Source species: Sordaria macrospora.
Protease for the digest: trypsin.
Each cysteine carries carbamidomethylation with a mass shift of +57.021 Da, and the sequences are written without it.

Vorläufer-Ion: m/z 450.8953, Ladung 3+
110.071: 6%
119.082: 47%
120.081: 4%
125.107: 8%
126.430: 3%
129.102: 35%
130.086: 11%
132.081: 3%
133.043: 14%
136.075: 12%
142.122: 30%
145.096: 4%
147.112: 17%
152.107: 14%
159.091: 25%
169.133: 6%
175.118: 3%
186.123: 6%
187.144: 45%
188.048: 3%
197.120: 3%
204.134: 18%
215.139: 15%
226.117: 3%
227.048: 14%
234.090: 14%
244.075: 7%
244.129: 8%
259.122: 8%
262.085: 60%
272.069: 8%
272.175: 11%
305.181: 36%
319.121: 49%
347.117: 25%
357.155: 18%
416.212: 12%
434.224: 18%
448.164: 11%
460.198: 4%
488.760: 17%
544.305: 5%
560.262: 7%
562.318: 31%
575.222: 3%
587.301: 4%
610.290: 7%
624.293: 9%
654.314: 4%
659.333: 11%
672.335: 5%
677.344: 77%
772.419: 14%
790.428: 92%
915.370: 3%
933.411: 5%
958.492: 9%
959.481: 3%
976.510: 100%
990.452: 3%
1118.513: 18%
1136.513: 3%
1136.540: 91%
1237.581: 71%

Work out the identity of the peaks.
y1 +K 147.112, y2 +G 204.134, y3 +T 305.181, y4 +E 434.224, y5 +K 562.318, y6 +D 677.344, y7 +I 790.428, y8 +W 976.510, y8++ 488.760, y9 +C 1136.540, y10 +T 1237.581, b2 +LT 215.139, y1-H2O 129.102, y1-NH3 130.086, y2-H2O 186.123, y4-H2O 416.212, y5-H2O 544.305, y6-H2O 659.333, y7-H2O 772.419, y8-H2O 958.492, y8-NH3 959.481, y9-NH3++ 560.262, y10-H2O++ 610.290, b3-H2O 357.155, a2 187.144, int. TC-CO 234.090, int. TC-H2O 244.075, int. DK 244.129, int. TC 262.085, int. CW-CO 319.121, int. CW 347.117, int. TCW 448.164, int. CWI 460.198, imm C(cam) 133.043, imm W 159.091

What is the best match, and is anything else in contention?
LTCWIDKETGK 0.99

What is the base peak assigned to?
m/z 976.510 corresponds to y8, i.e. the last 8 residues (WIDKETGK), charge 1+.

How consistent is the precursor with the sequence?
The m/z should be 450.8956 in theory, so the error is -0.6 ppm.

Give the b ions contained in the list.
b2.

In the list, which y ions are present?
y1, y2, y3, y4, y5, y6, y7, y8, y9 and y10.